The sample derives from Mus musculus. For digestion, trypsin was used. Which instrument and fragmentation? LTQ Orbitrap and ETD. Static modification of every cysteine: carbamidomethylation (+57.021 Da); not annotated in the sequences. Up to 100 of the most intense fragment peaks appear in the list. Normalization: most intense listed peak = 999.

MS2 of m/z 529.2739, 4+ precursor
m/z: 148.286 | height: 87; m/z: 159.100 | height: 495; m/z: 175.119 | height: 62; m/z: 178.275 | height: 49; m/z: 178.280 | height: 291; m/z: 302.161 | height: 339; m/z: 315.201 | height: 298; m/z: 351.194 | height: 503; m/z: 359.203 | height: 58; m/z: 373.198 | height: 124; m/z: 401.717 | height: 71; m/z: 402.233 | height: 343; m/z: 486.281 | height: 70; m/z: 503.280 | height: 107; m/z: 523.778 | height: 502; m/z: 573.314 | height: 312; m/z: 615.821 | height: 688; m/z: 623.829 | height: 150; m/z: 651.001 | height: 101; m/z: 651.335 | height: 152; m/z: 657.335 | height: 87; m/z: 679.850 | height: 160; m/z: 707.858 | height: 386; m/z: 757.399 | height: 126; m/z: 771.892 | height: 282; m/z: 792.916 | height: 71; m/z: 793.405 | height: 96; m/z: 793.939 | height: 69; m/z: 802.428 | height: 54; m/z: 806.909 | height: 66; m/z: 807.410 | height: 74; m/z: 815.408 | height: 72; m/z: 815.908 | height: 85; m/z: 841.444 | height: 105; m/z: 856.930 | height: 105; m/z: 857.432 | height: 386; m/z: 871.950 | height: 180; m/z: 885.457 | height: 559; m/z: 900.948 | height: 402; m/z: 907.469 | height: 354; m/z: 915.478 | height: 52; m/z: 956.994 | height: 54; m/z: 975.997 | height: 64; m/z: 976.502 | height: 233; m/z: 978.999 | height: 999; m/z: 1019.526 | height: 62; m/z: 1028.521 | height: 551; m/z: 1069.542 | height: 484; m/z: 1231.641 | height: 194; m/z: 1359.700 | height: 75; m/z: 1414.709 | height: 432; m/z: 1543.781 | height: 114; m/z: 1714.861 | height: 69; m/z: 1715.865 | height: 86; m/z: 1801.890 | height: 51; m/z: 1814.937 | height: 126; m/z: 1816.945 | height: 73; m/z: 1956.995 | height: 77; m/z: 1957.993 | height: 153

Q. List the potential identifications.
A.
- FHALSSPQSPFPTTPTSRR (confidence 0.99)

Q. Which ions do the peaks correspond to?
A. 175.119 y1, 159.100 z1, 315.201 z2, 402.233 z3, 503.280 z4, 351.194 z6++, 802.428 z7, 401.717 z7++, 523.778 z9++, 615.821 z11++, 679.850 z12++, 771.892 z14++, 815.408 z15++, 871.950 z16++, 907.469 z17++, 975.997 z18++, 651.001 z18+++, 302.161 c2, 373.198 c3, 486.281 c4, 573.314 c5, 757.399 c7, 885.457 c8, 1069.542 c10, 657.335 c12++, 1414.709 c13, 707.858 c13++, 806.909 c15++, 857.432 c16++, 900.948 c17++, 1956.995 c18, 978.999 c18++, 1231.641 z11+H, 1359.700 z12+H, 1543.781 z14+H, 1814.937 z17+H, 651.335 z18+++ isotope, 807.410 c15++ isotope, 815.908 z15++ isotope, 1957.993 c18 isotope

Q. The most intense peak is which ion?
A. Assignment for m/z 978.999: c18++, i.e. the first 18 residues (FHALSSPQSPFPTTPTSR), charge 2+.